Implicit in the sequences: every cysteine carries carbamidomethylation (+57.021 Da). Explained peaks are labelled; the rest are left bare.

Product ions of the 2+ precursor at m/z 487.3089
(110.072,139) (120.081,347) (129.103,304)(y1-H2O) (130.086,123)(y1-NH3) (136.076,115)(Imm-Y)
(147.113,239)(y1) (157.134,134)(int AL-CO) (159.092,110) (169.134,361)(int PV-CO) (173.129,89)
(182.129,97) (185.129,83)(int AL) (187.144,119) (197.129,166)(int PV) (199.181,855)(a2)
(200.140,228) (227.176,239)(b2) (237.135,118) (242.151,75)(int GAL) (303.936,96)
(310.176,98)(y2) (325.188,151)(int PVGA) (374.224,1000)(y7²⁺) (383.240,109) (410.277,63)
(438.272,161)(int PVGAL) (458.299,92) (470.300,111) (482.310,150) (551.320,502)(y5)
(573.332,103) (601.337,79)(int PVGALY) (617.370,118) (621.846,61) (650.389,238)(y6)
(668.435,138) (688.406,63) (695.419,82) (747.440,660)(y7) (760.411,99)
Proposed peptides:
1) LLPVGALYK, secure, 99%
Modified residues: none
Formula: C48H80N10O11
Error: +2.5 ppm
Explained intensity: 69%
Bonds covered: 5 of 8
Source protein: 6-pyruvoyl tetrahydrobiopterin synthase (Pts, Q9R1Z7)
Location: 120-128
Species: Mus musculus
Residues the ladder does not order: G5-L7

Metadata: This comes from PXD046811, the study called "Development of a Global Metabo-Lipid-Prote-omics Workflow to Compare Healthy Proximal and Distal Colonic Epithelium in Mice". Origin (species): Mus musculus. The sample: genotype: wild type; health: healthy. Proteolytic enzyme: trypsin. Precursors were fragmented using HCD; instrument: Q Exactive HF-X.